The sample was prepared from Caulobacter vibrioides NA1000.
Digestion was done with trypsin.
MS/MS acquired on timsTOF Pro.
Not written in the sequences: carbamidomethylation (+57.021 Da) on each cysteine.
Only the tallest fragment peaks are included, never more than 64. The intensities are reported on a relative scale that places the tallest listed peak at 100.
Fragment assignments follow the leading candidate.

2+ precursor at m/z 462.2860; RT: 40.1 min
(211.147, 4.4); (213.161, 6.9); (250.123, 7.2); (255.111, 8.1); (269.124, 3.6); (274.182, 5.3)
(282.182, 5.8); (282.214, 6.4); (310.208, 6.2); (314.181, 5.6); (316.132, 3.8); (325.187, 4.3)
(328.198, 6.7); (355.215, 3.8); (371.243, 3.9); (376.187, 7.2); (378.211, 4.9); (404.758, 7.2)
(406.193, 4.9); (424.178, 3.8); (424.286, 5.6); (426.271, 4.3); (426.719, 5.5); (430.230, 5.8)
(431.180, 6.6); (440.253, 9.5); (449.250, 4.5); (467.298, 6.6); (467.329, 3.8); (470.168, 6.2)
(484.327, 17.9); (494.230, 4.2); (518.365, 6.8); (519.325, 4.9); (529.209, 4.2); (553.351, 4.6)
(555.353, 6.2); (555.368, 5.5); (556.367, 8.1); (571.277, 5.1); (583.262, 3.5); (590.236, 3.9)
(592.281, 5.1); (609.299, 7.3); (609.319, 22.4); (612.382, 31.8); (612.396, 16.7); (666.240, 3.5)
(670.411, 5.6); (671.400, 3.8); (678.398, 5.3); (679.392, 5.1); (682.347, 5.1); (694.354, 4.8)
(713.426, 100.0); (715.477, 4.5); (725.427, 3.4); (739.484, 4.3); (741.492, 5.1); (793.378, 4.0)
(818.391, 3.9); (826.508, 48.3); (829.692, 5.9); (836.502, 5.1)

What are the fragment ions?
274.182 y2 +VR
484.327 y4 +PL
555.368 y5 +A
612.382 y6 +G
713.426 y7 +T
826.508 y8 +L
211.147 b2 +PL
440.253 b5 +TGA
467.298 y4-17
404.758 y8-18^2
213.161 internal LV
282.182 internal APL

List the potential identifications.
PLTGAPLVR
Match probability: 99%

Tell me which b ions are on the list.
b2 and b5.

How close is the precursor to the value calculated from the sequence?
The computed m/z is 462.2873; the error is therefore -2.8 ppm.